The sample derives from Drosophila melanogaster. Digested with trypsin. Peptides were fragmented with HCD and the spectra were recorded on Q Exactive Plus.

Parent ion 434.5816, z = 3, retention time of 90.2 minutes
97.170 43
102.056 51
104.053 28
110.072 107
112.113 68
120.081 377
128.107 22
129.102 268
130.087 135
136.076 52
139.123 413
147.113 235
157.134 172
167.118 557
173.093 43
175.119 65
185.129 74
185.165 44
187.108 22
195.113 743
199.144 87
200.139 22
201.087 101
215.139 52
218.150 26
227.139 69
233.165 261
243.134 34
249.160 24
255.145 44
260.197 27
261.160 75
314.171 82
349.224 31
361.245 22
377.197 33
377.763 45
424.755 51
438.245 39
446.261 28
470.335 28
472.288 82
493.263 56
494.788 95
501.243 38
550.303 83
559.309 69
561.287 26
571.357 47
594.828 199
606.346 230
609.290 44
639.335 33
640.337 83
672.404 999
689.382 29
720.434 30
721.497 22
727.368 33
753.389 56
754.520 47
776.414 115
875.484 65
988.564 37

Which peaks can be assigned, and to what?
- 102.056: E immonium
- 129.102: y1-H2O
- 130.087: y1-NH3
- 147.113: y1
- 157.134: a2
- 167.118: b2-H2O
- 185.129: b2
- 200.139: y2-H2O
- 218.150: y2
- 314.171: b3
- 438.245: y8++
- 446.261: y4
- 494.788: y9++
- 550.303: y10-H2O++
- 559.309: y10++
- 561.287: y5
- 594.828: y11++
- 689.382: y6
- 776.414: y7
- 875.484: y8
- 988.564: y9

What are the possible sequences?
LAELVSKDDLAK
Probability correct: 0.99

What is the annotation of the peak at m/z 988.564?
The ion y9 accounts for m/z 988.564: the last 9 residues (LVSKDDLAK), charge 1+.

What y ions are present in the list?
y1, y2, y4, y5, y6, y7, y8, y9, y10 and y11.

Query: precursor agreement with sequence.
Theoretical m/z = 434.5819, thus error = -0.7 ppm.